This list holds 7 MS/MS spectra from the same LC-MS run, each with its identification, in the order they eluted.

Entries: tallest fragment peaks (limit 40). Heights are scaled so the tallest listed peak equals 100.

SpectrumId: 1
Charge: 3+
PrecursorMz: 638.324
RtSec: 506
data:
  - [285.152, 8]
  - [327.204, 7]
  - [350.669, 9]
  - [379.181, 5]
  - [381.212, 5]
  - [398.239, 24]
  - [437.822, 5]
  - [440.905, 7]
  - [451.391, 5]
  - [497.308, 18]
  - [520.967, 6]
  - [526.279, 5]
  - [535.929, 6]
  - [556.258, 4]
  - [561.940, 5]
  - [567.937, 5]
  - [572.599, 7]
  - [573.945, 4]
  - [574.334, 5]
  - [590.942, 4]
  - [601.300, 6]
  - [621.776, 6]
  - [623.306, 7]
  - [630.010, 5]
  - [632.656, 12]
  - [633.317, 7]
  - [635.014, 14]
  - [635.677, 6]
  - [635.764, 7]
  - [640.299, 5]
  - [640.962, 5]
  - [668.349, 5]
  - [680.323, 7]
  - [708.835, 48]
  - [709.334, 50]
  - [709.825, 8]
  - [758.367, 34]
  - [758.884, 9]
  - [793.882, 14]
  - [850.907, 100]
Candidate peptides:
- LVNAVGSGRSQSGPNGDRAA (90%)
Molecular formula: C76H129N29O29
Monoisotopic mass: 1911.9511 Da
Protein: Secretogranin-2 (Scg2, Q03517)
Stretches of unproven order: L1-V2, S7-S12, P14-A20
Labelled peaks: 327.204 is b3+, 350.669 is y7++, 379.181 is y8++, 381.212 is b4-NH3+, 398.239 is b4+, 497.308 is b5+, 526.279 is b11-H2O++, 632.656 is p-NH3+++, 680.323 is y14++, 708.835 is y15++, 709.334 is y15++ M+1, 758.367 is y16++, 793.882 is y17++, 850.907 is y18++

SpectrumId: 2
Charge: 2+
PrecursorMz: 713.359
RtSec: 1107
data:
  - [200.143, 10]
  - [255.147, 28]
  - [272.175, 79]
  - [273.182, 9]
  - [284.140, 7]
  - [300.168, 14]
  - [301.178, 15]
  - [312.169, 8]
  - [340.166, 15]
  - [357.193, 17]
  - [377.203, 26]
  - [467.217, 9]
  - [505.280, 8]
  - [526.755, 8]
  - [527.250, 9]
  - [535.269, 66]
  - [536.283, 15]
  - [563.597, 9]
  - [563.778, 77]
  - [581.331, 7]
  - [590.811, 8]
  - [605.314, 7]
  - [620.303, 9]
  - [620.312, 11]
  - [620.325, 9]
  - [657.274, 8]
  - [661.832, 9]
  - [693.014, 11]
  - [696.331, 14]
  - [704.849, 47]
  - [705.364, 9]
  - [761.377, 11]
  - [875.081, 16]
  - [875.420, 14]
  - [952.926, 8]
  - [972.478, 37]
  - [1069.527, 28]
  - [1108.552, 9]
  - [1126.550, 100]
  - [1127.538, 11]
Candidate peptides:
- WIGPPNNNGVTKE (99%)
Molecular formula: C63H96N18O20
Monoisotopic mass: 1424.7048 Da
Stretches of unproven order: N7-V10, T11-E13
Labelled peaks: 272.175 is a2+, 300.168 is b2+, 357.193 is b3+, 377.203 is y3+, 526.755 is y10-NH3++, 535.269 is y10++, 563.778 is y11++, 620.325 is y12++, 704.849 is p-NH3++, 761.377 is y7+, 875.420 is y8+, 972.478 is y9+, 1069.527 is y10+, 1108.552 is y11-H2O+, 1126.550 is y11+

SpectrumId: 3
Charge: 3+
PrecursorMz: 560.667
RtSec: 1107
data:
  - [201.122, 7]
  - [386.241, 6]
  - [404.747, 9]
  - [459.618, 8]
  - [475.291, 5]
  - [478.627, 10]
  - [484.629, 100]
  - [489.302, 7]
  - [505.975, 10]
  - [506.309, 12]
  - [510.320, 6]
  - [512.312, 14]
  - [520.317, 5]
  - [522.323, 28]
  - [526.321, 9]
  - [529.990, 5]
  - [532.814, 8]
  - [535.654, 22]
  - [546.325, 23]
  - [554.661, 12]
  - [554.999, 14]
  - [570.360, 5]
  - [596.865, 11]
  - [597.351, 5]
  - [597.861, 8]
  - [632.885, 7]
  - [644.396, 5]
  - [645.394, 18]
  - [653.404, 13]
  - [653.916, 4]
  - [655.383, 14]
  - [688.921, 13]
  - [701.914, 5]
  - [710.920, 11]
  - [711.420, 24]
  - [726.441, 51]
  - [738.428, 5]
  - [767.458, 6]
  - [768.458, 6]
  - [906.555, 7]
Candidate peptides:
- DLPQRKPSLVASKLAG (90%)
Molecular formula: C74H130N22O22
Monoisotopic mass: 1678.9730 Da
Protein: cAMP-regulated phosphoprotein 19 (Arpp19, P56212)
Stretches of unproven order: P3-K6, P7-L9, S12-K13, A15-G16
Labelled peaks: 201.122 is a2+, 386.241 is internal VASK, 475.291 is y5+, 484.629 is y14+++, 510.320 is internal PQRK, 522.323 is y15+++, 546.325 is y6+, 554.661 is p-H2O+++, 554.999 is p-NH3+++, 645.394 is y7+, 701.914 is b13-H2O++, 710.920 is b13++, 726.441 is y14++, 738.428 is b6+, 767.458 is b14++

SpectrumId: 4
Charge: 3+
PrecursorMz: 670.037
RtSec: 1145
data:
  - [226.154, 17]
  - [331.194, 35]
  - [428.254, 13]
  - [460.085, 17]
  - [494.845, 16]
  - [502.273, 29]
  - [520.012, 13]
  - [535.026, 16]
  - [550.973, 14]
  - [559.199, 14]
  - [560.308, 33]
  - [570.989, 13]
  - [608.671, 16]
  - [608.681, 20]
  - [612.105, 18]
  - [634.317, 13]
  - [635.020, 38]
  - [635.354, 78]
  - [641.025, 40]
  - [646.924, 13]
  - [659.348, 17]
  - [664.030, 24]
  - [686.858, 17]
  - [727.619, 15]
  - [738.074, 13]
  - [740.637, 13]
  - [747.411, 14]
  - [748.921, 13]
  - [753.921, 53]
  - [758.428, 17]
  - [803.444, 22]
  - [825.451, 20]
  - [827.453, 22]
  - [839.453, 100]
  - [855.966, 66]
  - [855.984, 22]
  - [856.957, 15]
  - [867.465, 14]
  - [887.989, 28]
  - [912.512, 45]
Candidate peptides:
- SPIGFPHKRPHFLYPKS (90%)
Molecular formula: C97H142N26O21
Monoisotopic mass: 2007.0843 Da
Protein: Clusterin (Clu, Q06890)
Stretches of unproven order: P6-Y14, K16-S17
Labelled peaks: 226.154 is internal PK, 331.194 is y3+, 502.273 is b5+, 608.671 is y15+++, 641.025 is y16+++, 664.030 is p-H2O+++, 748.921 is b13-H2O++, 753.921 is y12++, 827.453 is y13++, 839.453 is b14++, 855.966 is y14++, 887.989 is b15++, 912.512 is y15++

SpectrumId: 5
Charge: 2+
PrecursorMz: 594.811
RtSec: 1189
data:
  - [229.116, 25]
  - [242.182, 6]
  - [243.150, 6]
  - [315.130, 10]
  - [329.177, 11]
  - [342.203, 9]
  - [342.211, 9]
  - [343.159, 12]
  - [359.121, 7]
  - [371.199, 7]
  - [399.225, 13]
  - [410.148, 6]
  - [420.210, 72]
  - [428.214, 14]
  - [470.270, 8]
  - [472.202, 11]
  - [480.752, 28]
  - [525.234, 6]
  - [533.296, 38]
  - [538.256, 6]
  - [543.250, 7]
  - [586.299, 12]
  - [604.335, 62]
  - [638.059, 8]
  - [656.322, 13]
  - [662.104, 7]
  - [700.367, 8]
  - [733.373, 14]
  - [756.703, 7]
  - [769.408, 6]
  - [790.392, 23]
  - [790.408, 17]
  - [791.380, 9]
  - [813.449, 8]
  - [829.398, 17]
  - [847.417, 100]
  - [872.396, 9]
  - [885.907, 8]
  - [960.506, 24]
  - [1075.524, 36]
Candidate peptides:
- IDLGGEAIKGSE (99%)
Molecular formula: C50H85N13O20
Monoisotopic mass: 1187.6034 Da
Stretches of unproven order: K9-E12
Labelled peaks: 229.116 is b2+, 315.130 is internal GGEA, 342.203 is b3+, 343.159 is internal DLGG, 399.225 is b4+, 420.210 is y4+, 480.752 is y10++, 533.296 is y5+, 586.299 is p-NH3++, 604.335 is y6+, 656.322 is b7+, 733.373 is y7+, 769.408 is b8+, 790.392 is y8+, 829.398 is y9-H2O+, 847.417 is y9+, 960.506 is y10+, 1075.524 is y11+

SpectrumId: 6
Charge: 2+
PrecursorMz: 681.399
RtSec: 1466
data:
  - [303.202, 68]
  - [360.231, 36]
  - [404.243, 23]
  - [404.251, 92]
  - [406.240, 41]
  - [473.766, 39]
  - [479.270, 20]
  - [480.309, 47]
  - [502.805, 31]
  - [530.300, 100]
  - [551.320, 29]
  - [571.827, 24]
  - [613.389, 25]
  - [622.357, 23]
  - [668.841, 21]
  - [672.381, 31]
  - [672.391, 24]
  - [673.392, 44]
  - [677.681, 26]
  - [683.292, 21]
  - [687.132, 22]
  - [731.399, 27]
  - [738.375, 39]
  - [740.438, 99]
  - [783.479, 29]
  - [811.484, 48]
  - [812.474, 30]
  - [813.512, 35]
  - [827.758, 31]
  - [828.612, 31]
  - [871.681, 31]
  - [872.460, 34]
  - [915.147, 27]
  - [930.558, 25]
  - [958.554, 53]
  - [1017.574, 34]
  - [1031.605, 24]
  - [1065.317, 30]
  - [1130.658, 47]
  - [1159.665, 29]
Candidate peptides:
- RAITGIQAFTVGK (90%)
Molecular formula: C61H104N18O17
Monoisotopic mass: 1360.7827 Da
Protein: Glutaryl-CoA dehydrogenase, mitochondrial (Gcdh, Q60759)
Stretches of unproven order: R1-Q7, V11-K13
Labelled peaks: 303.202 is y3+, 404.251 is y4+, 406.240 is b8++, 530.300 is b10++, 551.320 is y5+, 622.357 is y6+, 672.391 is p-H2O++, 740.438 is b7+, 783.479 is a8+, 811.484 is b8+, 930.558 is a9+, 958.554 is b9+

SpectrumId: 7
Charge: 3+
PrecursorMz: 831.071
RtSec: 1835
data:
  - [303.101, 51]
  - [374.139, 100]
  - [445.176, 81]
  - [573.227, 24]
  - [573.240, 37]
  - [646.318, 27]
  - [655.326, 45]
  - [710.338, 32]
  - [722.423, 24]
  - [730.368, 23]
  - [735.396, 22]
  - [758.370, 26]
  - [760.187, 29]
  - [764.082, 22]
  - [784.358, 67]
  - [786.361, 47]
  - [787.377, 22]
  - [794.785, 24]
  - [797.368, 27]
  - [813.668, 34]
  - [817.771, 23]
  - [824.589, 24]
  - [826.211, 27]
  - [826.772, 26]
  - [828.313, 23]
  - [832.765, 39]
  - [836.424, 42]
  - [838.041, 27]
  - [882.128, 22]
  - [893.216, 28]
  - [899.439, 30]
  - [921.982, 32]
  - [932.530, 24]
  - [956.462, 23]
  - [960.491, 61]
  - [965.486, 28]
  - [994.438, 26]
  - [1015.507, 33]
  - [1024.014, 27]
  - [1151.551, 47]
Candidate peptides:
- (+42.01)-MEAAQGRLGPEPELSVGAEHQAAT (90%)
Molecular formula: C104H167N31O38S
Monoisotopic mass: 2490.1809 Da
Protein: BLOC-1-related complex subunit 6 (Borcs6, Q9D6W8)
Stretches of unproven order: M1-E2, G6-R7, P10-E11, P12-V16, G17-T24
Labelled peaks: 303.101 is b2+, 374.139 is b3+, 445.176 is b4+, 573.240 is b5+, 646.318 is y13-H2O++, 655.326 is y13++, 730.368 is y22+++, 784.358 is y8+, 786.361 is b7+, 899.439 is b8+, 956.462 is b9+, 1015.507 is y20-NH3++, 1024.014 is y20++

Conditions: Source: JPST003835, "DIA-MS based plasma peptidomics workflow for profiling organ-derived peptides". The sample material stems from Mus musculus. Sample details: material: pancreas; extract: endogenous peptide extract. Peptides analyzed as is, no protease digest. MS instrument: timsTOF HT.